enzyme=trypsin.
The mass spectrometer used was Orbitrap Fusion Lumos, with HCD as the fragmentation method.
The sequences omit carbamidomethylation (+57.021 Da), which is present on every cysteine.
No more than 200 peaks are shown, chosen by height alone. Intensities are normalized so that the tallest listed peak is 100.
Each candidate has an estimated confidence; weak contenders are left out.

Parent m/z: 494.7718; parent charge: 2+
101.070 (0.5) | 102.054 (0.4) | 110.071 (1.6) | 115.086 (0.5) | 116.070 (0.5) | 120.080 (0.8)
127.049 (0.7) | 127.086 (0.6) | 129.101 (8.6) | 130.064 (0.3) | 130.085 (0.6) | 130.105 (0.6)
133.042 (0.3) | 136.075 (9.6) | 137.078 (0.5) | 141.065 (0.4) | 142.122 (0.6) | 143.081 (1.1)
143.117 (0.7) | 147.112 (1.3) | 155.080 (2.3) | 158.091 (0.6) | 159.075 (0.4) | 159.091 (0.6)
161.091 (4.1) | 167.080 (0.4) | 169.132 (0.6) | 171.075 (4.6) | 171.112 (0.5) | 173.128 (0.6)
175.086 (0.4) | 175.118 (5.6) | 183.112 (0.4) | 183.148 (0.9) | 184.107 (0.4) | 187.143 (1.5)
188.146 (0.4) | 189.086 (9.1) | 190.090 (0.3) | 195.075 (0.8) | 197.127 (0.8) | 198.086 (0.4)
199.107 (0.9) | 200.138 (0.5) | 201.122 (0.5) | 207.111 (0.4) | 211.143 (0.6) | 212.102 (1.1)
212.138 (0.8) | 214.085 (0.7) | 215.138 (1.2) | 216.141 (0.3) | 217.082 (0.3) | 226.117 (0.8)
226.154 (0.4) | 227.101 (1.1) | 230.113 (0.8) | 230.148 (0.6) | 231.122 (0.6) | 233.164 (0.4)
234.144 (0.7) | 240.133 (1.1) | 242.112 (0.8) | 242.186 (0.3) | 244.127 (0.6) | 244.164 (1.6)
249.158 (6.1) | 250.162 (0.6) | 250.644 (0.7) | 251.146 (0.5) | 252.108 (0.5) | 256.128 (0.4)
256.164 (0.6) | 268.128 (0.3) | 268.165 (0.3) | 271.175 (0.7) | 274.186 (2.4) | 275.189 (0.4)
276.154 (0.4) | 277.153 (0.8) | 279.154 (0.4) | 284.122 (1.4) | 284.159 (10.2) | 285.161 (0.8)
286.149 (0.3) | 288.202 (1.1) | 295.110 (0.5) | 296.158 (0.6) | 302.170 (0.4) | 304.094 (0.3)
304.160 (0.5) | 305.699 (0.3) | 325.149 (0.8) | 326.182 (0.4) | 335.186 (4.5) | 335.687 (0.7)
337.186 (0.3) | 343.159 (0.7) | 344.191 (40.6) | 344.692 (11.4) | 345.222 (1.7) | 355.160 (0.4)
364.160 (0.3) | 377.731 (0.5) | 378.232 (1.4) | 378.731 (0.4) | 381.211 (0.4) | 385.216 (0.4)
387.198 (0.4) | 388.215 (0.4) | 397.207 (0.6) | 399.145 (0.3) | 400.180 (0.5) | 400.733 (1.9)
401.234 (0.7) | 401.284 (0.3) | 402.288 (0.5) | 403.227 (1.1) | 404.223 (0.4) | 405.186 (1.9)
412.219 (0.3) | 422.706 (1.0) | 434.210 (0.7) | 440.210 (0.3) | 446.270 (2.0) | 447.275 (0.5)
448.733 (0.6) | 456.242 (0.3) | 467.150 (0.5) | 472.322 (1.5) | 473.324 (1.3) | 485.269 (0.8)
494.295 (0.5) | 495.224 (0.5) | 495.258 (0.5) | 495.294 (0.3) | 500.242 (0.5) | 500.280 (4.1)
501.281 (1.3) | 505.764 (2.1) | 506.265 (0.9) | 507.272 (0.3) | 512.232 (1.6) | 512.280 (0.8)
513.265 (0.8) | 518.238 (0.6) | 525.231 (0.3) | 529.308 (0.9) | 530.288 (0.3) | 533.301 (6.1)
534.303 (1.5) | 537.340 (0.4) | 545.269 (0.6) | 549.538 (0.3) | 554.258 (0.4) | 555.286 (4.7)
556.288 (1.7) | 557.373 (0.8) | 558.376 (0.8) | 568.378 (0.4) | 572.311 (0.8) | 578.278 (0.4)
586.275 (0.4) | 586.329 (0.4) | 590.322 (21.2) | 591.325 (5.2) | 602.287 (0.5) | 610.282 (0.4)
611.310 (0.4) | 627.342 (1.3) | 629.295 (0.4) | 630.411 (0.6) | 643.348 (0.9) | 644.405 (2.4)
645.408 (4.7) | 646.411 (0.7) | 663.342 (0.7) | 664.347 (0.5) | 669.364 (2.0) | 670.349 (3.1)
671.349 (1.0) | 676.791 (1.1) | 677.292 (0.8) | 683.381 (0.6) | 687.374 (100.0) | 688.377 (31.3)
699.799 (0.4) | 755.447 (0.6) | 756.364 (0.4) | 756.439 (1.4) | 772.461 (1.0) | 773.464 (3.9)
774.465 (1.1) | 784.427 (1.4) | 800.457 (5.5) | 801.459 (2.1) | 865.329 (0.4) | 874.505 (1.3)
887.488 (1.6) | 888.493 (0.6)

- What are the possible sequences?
  TSLPGSTGLR [99%]

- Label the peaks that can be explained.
  127.086  int(PG-CO)
141.065  int(TG-H2O)
143.117  int(GL-CO)
155.080  int(PG)
158.091  y1-NH3+
159.075  int(TG)
161.091  a2+
171.075  b2-H2O+
171.112  int(GL)
173.128  int(SL-CO)
175.118  y1+
183.112  int(SL-H2O)
183.148  int(LP-CO)
189.086  b2+
190.090  b2+ isotope
201.122  int(SL)
211.143  int(LP)
242.112  int(PGS)
268.165  int(LPG)
271.175  y2-NH3+
284.159  b3-H2O+
285.161  b3-H2O+ isotope
288.202  y2+
302.170  b3+
335.186  y7-H2O++
335.687  y7-H2O++ isotope
343.159  int(PGST)
344.191  y7++
344.692  y7++ isotope
345.222  y3+
381.211  b4-H2O+
400.180  int(PGSTG)
400.733  y8++
401.234  y8++ isotope
446.270  y4+
447.275  y4+ isotope
456.242  b5+
513.265  int(PGSTGL)
533.301  y5+
534.303  y5+ isotope
572.311  y6-H2O+
590.322  y6+
591.325  y6+ isotope
669.364  y7-H2O+
670.349  y7-NH3+
671.349  y7-NH3+ isotope
687.374  y7+
688.377  y7+ isotope
800.457  y8+
801.459  y8+ isotope
887.488  y9+
888.493  y9+ isotope

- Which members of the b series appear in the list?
  b2, b3 and b5.